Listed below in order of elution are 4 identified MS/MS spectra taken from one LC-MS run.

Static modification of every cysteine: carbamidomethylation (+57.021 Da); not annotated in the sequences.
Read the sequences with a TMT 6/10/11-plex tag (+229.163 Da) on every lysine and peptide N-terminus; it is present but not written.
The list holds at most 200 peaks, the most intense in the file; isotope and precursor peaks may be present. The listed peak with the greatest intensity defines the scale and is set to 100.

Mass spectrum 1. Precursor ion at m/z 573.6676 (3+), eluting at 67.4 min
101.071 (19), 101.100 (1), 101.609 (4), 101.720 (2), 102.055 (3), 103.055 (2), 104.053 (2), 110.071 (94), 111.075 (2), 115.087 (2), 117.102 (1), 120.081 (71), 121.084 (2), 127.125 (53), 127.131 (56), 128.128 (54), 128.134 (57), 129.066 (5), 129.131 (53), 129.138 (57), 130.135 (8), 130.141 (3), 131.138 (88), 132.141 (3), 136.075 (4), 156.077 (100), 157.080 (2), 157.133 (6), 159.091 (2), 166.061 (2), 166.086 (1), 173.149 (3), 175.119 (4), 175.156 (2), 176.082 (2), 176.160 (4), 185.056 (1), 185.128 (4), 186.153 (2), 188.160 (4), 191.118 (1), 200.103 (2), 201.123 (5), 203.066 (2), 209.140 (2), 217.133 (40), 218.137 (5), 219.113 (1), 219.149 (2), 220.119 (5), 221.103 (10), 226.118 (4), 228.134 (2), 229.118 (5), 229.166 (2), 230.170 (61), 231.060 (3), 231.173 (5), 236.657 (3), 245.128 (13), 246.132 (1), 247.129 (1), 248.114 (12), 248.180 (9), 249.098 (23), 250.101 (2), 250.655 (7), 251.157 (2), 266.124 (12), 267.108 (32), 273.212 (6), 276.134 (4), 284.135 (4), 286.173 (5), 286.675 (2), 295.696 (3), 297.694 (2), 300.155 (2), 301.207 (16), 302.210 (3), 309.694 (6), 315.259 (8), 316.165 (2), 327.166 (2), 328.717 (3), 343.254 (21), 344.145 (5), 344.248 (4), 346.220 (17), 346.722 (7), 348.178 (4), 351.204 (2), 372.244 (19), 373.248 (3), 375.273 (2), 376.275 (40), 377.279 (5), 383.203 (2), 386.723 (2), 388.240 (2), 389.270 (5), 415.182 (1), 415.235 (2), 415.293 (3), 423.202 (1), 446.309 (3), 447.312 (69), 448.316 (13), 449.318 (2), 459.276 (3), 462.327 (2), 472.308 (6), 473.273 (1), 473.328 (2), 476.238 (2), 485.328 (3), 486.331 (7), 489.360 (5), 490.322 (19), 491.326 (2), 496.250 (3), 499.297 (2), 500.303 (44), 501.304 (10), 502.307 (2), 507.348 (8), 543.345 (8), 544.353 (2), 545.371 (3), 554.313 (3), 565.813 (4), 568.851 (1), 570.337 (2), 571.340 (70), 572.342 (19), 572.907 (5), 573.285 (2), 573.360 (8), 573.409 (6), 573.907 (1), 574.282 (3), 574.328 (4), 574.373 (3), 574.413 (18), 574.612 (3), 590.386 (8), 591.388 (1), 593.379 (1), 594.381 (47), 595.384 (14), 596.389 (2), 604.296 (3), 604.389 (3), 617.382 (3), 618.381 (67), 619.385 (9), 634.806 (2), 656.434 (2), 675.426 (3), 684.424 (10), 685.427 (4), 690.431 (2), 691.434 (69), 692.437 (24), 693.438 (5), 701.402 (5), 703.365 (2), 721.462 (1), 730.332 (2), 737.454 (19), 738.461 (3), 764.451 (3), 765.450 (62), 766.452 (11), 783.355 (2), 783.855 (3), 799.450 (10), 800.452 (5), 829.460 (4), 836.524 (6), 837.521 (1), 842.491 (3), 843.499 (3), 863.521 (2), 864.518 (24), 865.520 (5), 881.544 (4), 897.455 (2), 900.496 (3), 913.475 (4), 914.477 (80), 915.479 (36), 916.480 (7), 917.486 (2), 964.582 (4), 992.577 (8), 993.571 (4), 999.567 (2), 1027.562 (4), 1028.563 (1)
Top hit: AAQAIDDIPFAK picked at isotope +1 [99%]
Monoisotopic mass: 1716.9816 Da; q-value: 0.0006
Annotated peaks:
mz,ion
376.275,y1
447.312,y2
594.381,y3
297.694,y3²⁺
691.434,y4
346.220,y4²⁺
301.207,b1
372.244,b2
500.303,b3
571.340,b4
684.424,b5
799.450,b6
914.477,b7
1027.562,b8
565.813,y8-NH3²⁺
554.313,b4-NH3
897.455,b7-NH3
273.212,a1
344.248,a2
472.308,a3
543.345,a4
999.567,a8
157.133,int(AI-CO)
185.128,int(AI)
191.118,int(FA-CO)
200.103,int(AQ)
201.123,int(ID-CO)
203.066,int(DD-CO)
217.133,int(PF-CO)
219.113,int(FA)
229.118,int(ID)
231.060,int(DD)
245.128,int(PF)
300.155,int(AID)
316.165,int(PFA)
344.145,int(IDD)
415.182,int(AIDD)
101.071,immonium Q
120.081,immonium F
230.170,whole tag
127.125,tag reporter
127.131,tag reporter
128.128,tag reporter
128.134,tag reporter
129.131,tag reporter
129.138,tag reporter
130.135,tag reporter
130.141,tag reporter
131.138,tag reporter
121.084,immonium F isotope
132.141,tag reporter isotope
218.137,int(PF-CO) isotope
231.173,whole tag isotope
246.132,int(PF) isotope
302.210,b1 isotope
346.722,y4²⁺ isotope
373.248,b2 isotope
377.279,y1 isotope
448.316,y2 isotope
449.318,y2 2nd isotope
501.304,b3 isotope
502.307,b3 2nd isotope
544.353,a4 isotope
572.342,b4 isotope
595.384,y3 isotope
596.389,y3 2nd isotope
685.427,b5 isotope
692.437,y4 isotope
693.438,y4 2nd isotope
800.452,b6 isotope
915.479,b7 isotope
916.480,b7 2nd isotope
917.486,b7 3rd isotope
1028.563,b8 isotope

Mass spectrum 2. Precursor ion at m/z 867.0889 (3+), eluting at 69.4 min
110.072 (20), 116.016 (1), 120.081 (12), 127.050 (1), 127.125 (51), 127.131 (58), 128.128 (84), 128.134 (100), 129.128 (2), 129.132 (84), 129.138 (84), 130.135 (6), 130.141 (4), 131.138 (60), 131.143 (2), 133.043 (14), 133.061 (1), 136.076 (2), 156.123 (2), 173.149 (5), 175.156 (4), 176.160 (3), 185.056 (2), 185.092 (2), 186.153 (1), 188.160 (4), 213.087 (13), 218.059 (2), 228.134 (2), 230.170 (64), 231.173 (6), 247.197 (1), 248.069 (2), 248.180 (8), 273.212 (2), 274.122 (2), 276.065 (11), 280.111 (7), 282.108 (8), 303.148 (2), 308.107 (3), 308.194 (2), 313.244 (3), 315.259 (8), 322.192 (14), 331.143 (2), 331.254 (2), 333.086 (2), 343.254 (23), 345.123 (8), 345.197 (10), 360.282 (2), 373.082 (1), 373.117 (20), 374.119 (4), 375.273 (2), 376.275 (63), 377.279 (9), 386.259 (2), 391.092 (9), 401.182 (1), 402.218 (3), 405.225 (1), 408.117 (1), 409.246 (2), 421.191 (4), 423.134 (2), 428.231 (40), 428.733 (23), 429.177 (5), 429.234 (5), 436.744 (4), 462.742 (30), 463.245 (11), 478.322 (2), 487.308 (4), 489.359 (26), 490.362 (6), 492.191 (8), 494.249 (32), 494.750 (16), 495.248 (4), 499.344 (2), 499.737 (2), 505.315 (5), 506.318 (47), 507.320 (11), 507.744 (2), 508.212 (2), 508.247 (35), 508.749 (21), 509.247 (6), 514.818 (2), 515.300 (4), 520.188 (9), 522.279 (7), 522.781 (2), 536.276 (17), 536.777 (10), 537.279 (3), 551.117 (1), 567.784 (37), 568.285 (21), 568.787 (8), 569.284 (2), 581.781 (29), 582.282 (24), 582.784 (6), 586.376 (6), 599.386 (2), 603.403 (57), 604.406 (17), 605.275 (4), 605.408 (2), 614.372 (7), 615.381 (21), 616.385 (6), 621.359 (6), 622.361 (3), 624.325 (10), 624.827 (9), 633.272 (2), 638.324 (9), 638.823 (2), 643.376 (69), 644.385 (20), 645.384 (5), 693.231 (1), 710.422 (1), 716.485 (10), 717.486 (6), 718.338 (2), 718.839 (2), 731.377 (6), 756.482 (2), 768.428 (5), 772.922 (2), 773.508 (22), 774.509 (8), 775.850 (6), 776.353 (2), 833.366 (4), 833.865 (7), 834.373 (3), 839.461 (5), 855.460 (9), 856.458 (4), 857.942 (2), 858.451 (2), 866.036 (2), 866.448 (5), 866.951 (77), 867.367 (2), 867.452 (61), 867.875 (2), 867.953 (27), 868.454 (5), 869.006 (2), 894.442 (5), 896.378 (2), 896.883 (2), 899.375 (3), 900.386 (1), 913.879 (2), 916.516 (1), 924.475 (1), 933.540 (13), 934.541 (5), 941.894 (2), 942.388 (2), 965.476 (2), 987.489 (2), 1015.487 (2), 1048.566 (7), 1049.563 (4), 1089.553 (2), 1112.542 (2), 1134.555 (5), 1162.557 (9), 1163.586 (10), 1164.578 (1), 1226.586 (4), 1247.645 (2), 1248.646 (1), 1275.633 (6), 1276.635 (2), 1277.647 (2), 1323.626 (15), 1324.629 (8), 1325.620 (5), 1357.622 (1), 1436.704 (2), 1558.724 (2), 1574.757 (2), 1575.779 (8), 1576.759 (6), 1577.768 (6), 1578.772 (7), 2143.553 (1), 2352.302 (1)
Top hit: LYHPDCFICDDCGINLK picked at isotope +1 [99%]
Monoisotopic mass: 2597.2482 Da; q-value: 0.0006
Annotated peaks:
mz,ion
376.275,y1
489.359,y2
603.403,y3
716.485,y4
773.508,y5
933.540,y6
1048.566,y7
1163.586,y8
1323.626,y9
1436.704,y10
343.254,b1
506.318,b2
643.376,b3
322.192,b3²⁺
855.460,b5
428.231,b5²⁺
1015.487,b6
508.247,b6²⁺
1162.557,b7
581.781,b7²⁺
1275.633,b8
638.324,b8²⁺
718.338,b9²⁺
775.850,b10²⁺
833.366,b11²⁺
941.894,b13²⁺
586.376,y3-NH3
756.482,y5-NH3
916.516,y6-NH3
315.259,a1
478.322,a2
615.381,a3
987.489,a6
1134.555,a7
1247.645,a8
185.092,int(PD-CO)
213.087,int(PD)
218.059,int(CG)
228.134,int(IN)
248.069,int(DC-CO)
274.122,int(IC)
276.065,int(DC)
280.111,int(CF-CO)
308.107,int(CF)
331.143,int(CGI)
333.086,int(DCG)
373.117,int(PDC)
391.092,int(CDD)
421.191,int(CFI)
423.134,int(DCF)
520.188,int(PDCF)
633.272,int(PDCFI)
110.072,immonium H
120.081,immonium F
133.043,immonium C(cam)
136.076,immonium Y
230.170,whole tag
127.125,tag reporter
127.131,tag reporter
128.128,tag reporter
128.134,tag reporter
129.128,tag reporter
129.132,tag reporter
129.138,tag reporter
130.135,tag reporter
130.141,tag reporter
131.138,tag reporter
131.143,tag reporter
231.173,whole tag isotope
374.119,int(PDC) isotope
377.279,y1 isotope
428.733,b5²⁺ isotope
429.234,b5²⁺ 2nd isotope
490.362,y2 isotope
507.320,b2 isotope
508.749,b6²⁺ isotope
509.247,b6²⁺ 2nd isotope
582.282,b7²⁺ isotope
582.784,b7²⁺ 2nd isotope
604.406,y3 isotope
605.408,y3 2nd isotope
616.385,a3 isotope
638.823,b8²⁺ isotope
644.385,b3 isotope
645.384,b3 2nd isotope
717.486,y4 isotope
718.839,b9²⁺ isotope
774.509,y5 isotope
776.353,b10²⁺ isotope
833.865,b11²⁺ isotope
834.373,b11²⁺ 2nd isotope
856.458,b5 isotope
934.541,y6 isotope
942.388,b13²⁺ isotope
1049.563,y7 isotope
1248.646,a8 isotope
1276.635,b8 isotope
1277.647,b8 2nd isotope
1324.629,y9 isotope

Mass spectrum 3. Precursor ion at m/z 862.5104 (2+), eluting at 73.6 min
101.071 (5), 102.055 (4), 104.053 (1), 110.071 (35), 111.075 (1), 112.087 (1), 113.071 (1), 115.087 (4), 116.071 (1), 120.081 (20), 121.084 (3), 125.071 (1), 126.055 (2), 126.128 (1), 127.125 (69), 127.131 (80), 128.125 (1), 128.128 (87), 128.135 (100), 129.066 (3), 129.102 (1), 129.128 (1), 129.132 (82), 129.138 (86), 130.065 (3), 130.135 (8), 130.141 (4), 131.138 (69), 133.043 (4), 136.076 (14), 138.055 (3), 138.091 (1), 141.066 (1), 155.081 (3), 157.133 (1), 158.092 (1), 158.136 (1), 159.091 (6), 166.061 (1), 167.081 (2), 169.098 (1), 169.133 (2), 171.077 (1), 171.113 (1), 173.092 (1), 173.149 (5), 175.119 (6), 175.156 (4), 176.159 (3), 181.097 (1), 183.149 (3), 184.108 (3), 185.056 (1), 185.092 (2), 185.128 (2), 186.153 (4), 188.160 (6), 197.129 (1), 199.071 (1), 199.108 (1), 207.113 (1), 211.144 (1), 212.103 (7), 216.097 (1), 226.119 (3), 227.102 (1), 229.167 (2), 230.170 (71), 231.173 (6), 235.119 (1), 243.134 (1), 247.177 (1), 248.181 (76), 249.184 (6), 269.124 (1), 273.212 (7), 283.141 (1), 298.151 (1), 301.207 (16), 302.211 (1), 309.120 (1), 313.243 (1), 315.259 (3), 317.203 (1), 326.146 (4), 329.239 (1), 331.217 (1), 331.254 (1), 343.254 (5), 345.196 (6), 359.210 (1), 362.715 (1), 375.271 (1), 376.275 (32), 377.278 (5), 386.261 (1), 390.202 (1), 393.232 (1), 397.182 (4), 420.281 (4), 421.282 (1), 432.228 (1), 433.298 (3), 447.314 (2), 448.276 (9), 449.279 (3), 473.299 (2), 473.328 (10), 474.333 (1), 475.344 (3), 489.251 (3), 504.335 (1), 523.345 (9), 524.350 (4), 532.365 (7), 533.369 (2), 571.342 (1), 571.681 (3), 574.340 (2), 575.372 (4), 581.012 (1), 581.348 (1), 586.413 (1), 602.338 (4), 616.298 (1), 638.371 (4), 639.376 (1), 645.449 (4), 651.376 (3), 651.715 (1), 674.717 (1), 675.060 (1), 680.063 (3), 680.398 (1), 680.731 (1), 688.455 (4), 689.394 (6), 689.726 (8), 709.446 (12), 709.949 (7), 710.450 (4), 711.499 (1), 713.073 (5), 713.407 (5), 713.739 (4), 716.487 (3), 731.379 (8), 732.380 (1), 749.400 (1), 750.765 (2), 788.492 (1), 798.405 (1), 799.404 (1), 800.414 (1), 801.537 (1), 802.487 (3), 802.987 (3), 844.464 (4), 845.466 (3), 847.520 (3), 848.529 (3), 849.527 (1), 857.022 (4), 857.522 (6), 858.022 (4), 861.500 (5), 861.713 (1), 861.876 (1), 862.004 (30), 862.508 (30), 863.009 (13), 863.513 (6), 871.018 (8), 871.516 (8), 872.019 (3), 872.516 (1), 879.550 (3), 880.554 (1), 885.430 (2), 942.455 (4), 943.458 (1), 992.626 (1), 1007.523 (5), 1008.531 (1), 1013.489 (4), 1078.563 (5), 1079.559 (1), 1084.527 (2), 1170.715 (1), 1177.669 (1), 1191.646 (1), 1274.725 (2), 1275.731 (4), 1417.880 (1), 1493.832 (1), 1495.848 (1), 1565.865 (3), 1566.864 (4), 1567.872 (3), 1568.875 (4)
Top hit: DSGIELYAIGVK picked at isotope +1 [99%]
Monoisotopic mass: 1721.9969 Da; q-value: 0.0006
Annotated peaks:
mz,ion
376.275,y1
475.344,y2
532.365,y3
645.449,y4
716.487,y5
879.550,y6
992.626,y7
345.196,b1
432.228,b2
489.251,b3
602.338,b4
731.379,b5
844.464,b6
1007.523,b7
1078.563,b8
1191.646,b9
317.203,a1
574.340,a4
862.004,p²⁺
102.055,immonium E
136.076,immonium Y
230.170,whole tag
126.128,tag reporter
127.125,tag reporter
127.131,tag reporter
128.125,tag reporter
128.128,tag reporter
128.135,tag reporter
129.128,tag reporter
129.132,tag reporter
129.138,tag reporter
130.135,tag reporter
130.141,tag reporter
131.138,tag reporter
231.173,whole tag isotope
377.278,y1 isotope
533.369,y3 isotope
732.380,b5 isotope
845.466,b6 isotope
862.508,p²⁺ isotope
863.009,p²⁺ 2nd isotope
863.513,p²⁺ 3rd isotope
880.554,y6 isotope
1008.531,b7 isotope
1079.559,b8 isotope

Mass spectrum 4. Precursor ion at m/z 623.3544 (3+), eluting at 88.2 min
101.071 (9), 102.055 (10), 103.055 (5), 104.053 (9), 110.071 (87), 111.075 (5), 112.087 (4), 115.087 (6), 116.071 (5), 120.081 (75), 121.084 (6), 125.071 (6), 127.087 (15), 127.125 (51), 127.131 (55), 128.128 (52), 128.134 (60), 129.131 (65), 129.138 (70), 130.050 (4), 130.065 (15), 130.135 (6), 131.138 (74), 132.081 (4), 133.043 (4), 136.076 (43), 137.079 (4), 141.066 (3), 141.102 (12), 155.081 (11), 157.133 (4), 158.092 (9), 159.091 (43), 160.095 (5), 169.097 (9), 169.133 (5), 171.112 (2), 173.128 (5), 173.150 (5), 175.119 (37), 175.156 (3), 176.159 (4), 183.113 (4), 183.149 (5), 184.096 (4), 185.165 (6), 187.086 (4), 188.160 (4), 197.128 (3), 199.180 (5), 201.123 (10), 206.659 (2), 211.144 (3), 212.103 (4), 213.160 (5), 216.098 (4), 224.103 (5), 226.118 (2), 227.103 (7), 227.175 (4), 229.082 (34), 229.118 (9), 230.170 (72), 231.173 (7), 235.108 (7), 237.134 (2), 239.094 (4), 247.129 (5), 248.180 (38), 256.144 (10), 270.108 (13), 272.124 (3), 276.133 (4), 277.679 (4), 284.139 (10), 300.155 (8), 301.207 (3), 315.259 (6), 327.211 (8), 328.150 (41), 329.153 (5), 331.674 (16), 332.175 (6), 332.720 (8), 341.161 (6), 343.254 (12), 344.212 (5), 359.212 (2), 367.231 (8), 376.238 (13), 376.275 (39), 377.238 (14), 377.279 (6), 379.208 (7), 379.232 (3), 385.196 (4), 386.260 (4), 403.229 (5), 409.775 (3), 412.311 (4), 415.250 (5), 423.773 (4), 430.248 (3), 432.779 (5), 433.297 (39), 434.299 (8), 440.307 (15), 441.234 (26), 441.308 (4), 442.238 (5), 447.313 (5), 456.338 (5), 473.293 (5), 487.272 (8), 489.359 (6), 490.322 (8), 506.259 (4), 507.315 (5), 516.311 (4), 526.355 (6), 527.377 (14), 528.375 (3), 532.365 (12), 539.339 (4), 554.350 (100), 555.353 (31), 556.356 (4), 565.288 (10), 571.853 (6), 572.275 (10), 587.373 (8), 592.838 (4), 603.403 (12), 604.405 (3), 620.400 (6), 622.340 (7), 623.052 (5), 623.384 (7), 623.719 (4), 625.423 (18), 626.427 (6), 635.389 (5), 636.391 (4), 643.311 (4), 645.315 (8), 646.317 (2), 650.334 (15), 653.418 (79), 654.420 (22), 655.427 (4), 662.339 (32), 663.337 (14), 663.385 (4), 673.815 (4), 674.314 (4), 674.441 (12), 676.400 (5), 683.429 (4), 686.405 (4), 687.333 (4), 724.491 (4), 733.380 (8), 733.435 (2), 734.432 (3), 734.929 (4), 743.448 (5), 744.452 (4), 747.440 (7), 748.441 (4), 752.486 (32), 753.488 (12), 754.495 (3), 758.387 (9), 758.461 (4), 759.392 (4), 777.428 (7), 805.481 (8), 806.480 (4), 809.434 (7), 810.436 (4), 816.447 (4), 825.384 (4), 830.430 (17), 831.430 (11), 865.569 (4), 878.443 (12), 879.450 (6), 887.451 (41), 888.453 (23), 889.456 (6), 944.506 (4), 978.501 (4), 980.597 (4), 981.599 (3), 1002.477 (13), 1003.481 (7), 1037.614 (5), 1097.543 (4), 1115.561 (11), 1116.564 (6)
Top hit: PLNVVLDGPAPWGFR picked at isotope +1 [99%]
Monoisotopic mass: 1866.0355 Da; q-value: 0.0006
Annotated peaks:
mz,ion
175.119,y1
379.208,y3
565.288,y4
662.339,y5
331.674,y5²⁺
733.380,y6
830.430,y7
887.451,y8
1002.477,y9
1115.561,y10
440.307,b2
554.350,b3
653.418,b4
752.486,b5
865.569,b6
980.597,b7
1037.614,b8
158.092,y1-NH3
645.315,y5-NH3
1097.543,y10-H2O
412.311,a2
526.355,a3
625.423,a4
724.491,a5
226.118,int(GPA)
270.108,int(DGP)
341.161,int(PWG)
112.087,immonium R-NH3
120.081,immonium F
159.091,immonium W
230.170,whole tag
127.125,tag reporter
127.131,tag reporter
128.128,tag reporter
128.134,tag reporter
129.131,tag reporter
129.138,tag reporter
130.135,tag reporter
131.138,tag reporter
121.084,immonium F isotope
160.095,immonium W isotope
231.173,whole tag isotope
332.175,y5²⁺ isotope
441.308,b2 isotope
555.353,b3 isotope
556.356,b3 2nd isotope
626.427,a4 isotope
646.317,y5-NH3 isotope
654.420,b4 isotope
655.427,b4 2nd isotope
663.337,y5 isotope
753.488,b5 isotope
754.495,b5 2nd isotope
831.430,y7 isotope
888.453,y8 isotope
889.456,y8 2nd isotope
981.599,b7 isotope
1003.481,y9 isotope
1116.564,y10 isotope

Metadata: The sample material stems from Oreochromis niloticus niloticus. The sample: fraction: 10. The digestion used trypsin. For these measurements the instrument was Q Exactive and fragmentation was done by HCD.